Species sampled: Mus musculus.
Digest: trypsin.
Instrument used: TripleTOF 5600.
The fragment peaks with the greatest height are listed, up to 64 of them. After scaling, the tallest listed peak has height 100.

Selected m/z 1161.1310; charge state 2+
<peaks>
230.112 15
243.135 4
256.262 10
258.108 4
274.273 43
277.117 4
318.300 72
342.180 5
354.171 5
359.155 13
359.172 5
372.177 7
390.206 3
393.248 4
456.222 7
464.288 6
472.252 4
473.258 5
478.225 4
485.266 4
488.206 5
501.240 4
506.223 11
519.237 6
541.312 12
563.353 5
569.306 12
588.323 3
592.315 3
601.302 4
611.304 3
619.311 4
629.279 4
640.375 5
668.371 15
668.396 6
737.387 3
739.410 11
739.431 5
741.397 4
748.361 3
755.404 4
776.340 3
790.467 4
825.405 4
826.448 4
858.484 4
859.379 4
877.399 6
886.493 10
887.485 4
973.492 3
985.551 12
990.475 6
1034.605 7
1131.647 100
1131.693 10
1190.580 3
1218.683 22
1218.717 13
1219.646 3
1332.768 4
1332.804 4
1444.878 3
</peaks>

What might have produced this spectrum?
TQEFIEELLSPPFGGLVAFVK, 99%

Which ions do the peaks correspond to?
230.112 b2, 342.180 int(PPF), 359.155 b3, 359.172 int(PFGG), 372.177 int(IEE), 393.248 y3, 456.222 int(PPFGG), 464.288 y4, 472.252 int(PFGGL), 478.225 a4, 488.206 b4-H2O, 506.223 b4, 563.353 y5, 569.306 int(PPFGGL), 601.302 b5-H2O, 619.311 b5, 748.361 b6, 790.467 y8, 859.379 b7-H2O, 877.399 b7, 990.475 b8, 1034.605 y10, 1131.647 y11, 1190.580 b10, 1218.683 y12, 1444.878 y14

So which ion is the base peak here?
The peak at m/z 1131.647 is assigned to y11, which represents the last 11 residues (PPFGGLVAFVK), charge 1+.